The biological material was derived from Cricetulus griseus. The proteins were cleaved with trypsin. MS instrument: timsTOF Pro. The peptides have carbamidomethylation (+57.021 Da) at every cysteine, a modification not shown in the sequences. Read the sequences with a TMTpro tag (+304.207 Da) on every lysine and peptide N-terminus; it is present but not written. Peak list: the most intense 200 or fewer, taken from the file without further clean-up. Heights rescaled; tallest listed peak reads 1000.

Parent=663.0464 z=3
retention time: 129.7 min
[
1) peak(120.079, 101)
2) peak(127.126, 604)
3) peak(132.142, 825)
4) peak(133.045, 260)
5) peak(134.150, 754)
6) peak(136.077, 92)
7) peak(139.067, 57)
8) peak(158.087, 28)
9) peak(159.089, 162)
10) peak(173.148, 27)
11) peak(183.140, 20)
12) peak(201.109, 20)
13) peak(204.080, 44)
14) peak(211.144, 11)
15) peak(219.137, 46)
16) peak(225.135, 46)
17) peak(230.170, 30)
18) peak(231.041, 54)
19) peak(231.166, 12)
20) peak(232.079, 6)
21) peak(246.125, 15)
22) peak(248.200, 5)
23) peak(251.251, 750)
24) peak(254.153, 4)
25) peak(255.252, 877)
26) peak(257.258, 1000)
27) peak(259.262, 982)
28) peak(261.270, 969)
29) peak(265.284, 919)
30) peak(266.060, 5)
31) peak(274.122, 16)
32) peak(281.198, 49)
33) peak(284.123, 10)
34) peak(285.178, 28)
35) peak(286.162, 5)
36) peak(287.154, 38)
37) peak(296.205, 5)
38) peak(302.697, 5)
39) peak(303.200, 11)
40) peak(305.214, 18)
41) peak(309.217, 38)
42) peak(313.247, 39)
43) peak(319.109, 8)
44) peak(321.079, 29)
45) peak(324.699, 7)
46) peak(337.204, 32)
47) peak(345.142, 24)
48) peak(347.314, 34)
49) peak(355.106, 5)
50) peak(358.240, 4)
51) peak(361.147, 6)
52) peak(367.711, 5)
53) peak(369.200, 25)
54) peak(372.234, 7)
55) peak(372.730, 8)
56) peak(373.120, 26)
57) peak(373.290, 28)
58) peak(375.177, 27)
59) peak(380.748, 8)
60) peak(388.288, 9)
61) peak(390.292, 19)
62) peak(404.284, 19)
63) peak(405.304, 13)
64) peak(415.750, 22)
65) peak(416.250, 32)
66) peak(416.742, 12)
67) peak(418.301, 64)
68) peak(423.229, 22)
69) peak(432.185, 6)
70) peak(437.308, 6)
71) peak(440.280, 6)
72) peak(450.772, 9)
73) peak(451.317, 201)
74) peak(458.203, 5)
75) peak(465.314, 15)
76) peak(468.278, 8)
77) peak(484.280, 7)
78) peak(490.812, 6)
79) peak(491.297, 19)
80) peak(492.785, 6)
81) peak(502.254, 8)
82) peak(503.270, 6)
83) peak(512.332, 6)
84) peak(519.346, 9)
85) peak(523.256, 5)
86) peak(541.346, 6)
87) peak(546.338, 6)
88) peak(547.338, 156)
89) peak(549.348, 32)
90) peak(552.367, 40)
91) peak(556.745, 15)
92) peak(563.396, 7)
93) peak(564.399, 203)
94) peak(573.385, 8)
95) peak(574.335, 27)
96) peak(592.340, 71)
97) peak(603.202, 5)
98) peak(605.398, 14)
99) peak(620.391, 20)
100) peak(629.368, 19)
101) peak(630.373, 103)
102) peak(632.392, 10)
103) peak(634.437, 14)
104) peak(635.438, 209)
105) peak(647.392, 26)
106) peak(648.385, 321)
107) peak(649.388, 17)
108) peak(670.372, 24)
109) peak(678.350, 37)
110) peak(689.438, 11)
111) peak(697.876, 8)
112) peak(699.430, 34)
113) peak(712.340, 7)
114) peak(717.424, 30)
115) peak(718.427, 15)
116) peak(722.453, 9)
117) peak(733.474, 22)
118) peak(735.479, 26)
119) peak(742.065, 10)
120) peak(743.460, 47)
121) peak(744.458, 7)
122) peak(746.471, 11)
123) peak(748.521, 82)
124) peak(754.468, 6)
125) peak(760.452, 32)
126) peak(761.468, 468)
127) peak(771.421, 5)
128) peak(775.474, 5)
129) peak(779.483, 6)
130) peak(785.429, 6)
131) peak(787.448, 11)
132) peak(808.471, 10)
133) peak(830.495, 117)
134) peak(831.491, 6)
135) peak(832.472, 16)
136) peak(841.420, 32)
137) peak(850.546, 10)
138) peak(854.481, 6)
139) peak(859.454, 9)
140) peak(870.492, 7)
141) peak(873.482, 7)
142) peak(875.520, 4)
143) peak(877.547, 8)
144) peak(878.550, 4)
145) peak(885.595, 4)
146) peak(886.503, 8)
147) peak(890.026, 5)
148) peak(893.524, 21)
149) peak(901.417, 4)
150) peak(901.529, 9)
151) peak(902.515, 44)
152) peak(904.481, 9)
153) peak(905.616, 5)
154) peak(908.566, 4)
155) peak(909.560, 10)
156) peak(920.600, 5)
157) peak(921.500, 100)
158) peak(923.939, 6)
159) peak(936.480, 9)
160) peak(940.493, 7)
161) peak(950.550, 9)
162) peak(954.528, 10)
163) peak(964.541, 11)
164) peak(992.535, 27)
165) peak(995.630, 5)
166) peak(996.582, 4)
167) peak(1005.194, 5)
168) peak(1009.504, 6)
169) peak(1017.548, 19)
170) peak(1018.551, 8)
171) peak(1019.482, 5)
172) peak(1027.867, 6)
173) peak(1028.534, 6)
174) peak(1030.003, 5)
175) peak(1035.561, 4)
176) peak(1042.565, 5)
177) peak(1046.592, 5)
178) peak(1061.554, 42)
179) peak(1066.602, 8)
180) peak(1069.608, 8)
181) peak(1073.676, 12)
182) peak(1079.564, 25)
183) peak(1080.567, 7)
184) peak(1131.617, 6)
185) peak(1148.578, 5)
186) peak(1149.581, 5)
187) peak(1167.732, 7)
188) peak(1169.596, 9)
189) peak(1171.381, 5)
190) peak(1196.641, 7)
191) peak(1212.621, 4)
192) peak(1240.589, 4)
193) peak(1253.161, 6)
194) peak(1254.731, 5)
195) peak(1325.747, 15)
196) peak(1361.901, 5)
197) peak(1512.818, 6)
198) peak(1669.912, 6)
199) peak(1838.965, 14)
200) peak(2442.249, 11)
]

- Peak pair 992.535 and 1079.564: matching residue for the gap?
  The spacing of 87.029 matches serine (S), whose residue mass is 87.032.

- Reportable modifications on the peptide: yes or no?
  Nope.

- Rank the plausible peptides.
  * IETLCASCLALK (99%)

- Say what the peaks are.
  451.317 -> y1; 564.399 -> y2; 635.438 -> y3; 748.521 -> y4; 670.372 -> y9++; 547.338 -> b2; 648.385 -> b3; 761.468 -> b4; 921.500 -> b5; 992.535 -> b6; 1079.564 -> b7; 630.373 -> b3-H2O; 743.460 -> b4-H2O; 1061.554 -> b7-H2O; 519.346 -> a2; 620.391 -> a3; 733.474 -> a4; 964.541 -> a6; 305.214 -> cleaved tag; 127.126 -> tag reporter; 132.142 -> tag reporter; 134.150 -> tag reporter; 649.388 -> b3 isotope; 744.458 -> b4-H2O isotope; 1080.567 -> b7 isotope